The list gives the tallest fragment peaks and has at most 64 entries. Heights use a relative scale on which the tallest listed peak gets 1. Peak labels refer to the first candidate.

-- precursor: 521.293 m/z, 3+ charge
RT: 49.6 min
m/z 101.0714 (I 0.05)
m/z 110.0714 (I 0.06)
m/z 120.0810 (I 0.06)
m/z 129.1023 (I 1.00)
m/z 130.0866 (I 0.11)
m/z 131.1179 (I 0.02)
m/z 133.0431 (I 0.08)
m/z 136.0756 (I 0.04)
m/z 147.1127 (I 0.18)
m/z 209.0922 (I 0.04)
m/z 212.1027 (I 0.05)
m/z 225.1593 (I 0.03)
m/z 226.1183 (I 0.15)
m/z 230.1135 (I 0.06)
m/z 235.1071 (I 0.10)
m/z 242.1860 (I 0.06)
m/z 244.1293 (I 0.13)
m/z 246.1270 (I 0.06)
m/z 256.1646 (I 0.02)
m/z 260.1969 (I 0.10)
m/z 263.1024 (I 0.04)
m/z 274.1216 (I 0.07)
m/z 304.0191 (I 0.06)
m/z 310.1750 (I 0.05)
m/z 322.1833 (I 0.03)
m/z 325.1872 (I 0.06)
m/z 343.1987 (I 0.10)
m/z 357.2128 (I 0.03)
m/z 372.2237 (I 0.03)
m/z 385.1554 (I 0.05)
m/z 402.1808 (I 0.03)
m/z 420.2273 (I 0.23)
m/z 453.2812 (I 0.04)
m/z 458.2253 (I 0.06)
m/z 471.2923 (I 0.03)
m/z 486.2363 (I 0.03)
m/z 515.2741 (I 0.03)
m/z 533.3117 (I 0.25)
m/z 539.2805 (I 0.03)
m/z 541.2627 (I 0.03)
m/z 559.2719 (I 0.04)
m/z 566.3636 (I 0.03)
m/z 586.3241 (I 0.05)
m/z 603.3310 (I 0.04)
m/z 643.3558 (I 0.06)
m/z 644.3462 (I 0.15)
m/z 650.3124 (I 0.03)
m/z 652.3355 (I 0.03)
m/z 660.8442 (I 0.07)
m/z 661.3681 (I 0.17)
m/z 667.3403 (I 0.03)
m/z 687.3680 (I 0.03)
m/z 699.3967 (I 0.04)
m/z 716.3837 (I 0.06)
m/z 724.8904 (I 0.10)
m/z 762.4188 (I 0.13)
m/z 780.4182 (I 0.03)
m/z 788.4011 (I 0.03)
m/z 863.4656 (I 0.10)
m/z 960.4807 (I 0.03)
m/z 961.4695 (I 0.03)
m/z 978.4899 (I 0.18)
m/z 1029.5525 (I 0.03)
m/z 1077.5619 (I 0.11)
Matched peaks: 147.1127 = y1 +K | 260.1969 = y2 +L | 420.2273 = y3 +C[+57.0215] | 533.3117 = y4 +L | 661.3681 = y5 +Q | 762.4188 = y6 +T | 863.4656 = y7 +T | 978.4899 = y8 +D | 1077.5619 = y9 +V | 539.2805 = y9(2+) | 603.3310 = y10(2+) +K | 660.8442 = y11(2+) +D | 724.8904 = y12(2+) +K | 242.1860 = b2 +LK | 357.2128 = b3 +D | 699.3967 = b6 +KVD | 1029.5525 = b9 +TTQ | 129.1023 = y1-18 | 130.0866 = y1-17 | 644.3462 = y5-17 | 960.4807 = y8-18 | 961.4695 = y8-17 | 652.3355 = y11-17(2+) | 716.3837 = y12-17(2+) | 225.1593 = b2-17 | 566.3636 = b5-18 | 212.1027 = int(TQ-18) | 230.1135 = int(TQ) | 244.1293 = int(KD) | 246.1270 = int(LC[+57.0215]-28) | 274.1216 = int(LC[+57.0215]) | 343.1987 = int(DKV) | 372.2237 = int(KDK) | 402.1808 = int(QLC[+57.0215]) | 458.2253 = int(DKVD) | 471.2923 = int(KDKV) | 101.0714 = Q immonium | 133.0431 = C(cam) immonium
Sequence: LKDKVDTTQLC[+57.0215]LK
P(correct): 99%
Bonds covered: 12 of 12
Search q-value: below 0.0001
Source protein: ATP-dependent RNA helicase (deaD, A0AAI8QGY4)
Organism: Helicobacter cinaedi
Measured neutral mass: 1560.857 Da
Residues whose order the peaks leave open: none

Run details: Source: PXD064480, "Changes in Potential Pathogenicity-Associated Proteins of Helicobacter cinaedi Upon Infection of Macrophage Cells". The sample was prepared from Helicobacter cinaedi CCUG 18818 = ATCC BAA-847. Experimental condition: strain: ATCC BAA-847. Peptides were produced with trypsin as the protease. Data acquired on Q Exactive HF.